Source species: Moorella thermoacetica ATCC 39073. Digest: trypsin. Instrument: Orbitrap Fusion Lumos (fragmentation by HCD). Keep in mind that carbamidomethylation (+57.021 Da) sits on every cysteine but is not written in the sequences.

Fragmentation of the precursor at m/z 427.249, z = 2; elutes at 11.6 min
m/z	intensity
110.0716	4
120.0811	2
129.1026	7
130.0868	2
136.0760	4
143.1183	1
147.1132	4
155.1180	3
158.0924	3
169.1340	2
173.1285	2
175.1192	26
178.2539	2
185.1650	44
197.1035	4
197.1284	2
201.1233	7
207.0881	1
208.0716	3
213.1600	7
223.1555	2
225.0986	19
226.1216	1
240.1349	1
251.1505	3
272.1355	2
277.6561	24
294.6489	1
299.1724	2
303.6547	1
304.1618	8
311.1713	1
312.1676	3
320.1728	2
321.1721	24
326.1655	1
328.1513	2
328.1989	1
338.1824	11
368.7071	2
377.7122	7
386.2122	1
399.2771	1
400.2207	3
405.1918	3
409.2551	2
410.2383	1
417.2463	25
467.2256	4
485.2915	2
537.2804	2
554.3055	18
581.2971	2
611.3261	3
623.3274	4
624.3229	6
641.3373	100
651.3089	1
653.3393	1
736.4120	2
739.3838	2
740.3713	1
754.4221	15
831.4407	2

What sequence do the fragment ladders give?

Charge 2+ and m/z 427.249 put the neutral mass of the precursor at 852.483 Da.

y ladder, read from the C-terminal end, beginning with water plus a proton (19.018):
y1 175.1192: +156.1014 = R
y2 304.1618: +129.0426 = E
y3 417.2463: +113.0845 = L/I
y4 554.3055: +137.0592 = H
y5 641.3373: +87.0318 = S
y6 754.4221: +113.0848 = L/I
From the last y ion to the whole peptide (MH+): 99.07 = V

VISHLER matches; calculated mass 852.482 Da. Note that the steps do not separate L from I.

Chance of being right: 0.99
Peaks accounted for:
y1: 175.1192
y2: 304.1618
y3: 417.2463
y4: 554.3055
y4^2: 277.6561
y5: 641.3373
y5^2: 321.1721
y6: 754.4221
y6^2: 377.7122
b2: 213.1600
y1-NH3: 158.0924
y3-NH3: 400.2207
y4-NH3: 537.2804
y5-H2O: 623.3274
y5-H2O^2: 312.1676
y6-H2O: 736.4120
y6-H2O^2: 368.7071
a2: 185.1650
internal IS-CO: 173.1285
internal SH-CO: 197.1035
internal IS: 201.1233
internal SH-H2O: 207.0881
internal HL-CO: 223.1555
internal SH: 225.0986
internal HL: 251.1505
internal ISH-H2O: 320.1728
internal ISH: 338.1824
internal SHLE: 467.2256
immonium H: 110.0716